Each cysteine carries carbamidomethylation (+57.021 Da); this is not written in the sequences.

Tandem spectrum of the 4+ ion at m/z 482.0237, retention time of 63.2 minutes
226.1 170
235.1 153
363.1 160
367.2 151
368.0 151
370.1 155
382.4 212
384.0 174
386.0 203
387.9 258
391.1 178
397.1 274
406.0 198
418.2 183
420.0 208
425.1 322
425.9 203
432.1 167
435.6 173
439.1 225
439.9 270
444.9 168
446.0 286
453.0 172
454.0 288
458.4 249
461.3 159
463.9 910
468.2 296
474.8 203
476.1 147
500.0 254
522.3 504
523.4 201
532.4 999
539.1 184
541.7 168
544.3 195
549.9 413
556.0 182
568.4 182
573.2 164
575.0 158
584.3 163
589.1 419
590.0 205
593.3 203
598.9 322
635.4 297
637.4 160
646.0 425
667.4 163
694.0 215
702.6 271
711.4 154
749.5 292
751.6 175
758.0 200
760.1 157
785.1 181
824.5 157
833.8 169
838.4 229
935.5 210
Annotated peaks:
ion	m/z
b2	226.1
b9++	474.8
y4	522.3
y4 isotope	523.4
b10++	532.4
b15+++	549.9
b11++	589.1
b16+++	598.9
y5	635.4
b12++	646.0
b6	667.4
b13++	702.6
y6	749.5
y13++	751.6
Peptide call: KPPTKDPLADLNIKDFL (near certain)
Mods: none | Chemical formula: C89H145N21O26 | Precursor mass error: -0.7 ppm | Bonds covered: 10 of 16 | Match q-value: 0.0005 | Organism: Pogona vitticeps | Precursor neutral mass: 1924.066 Da | Stretches of unproven order: K1-P2, P3-T4, K5-D6, P7-A9, K14-D15

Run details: Sample source (organism): Pogona vitticeps. Proteins were cut into peptides with trypsin. Measurements were performed with Orbitrap Fusion Lumos as the instrument. Low-resolution MS/MS; allow 0.5 m/z on fragment masses.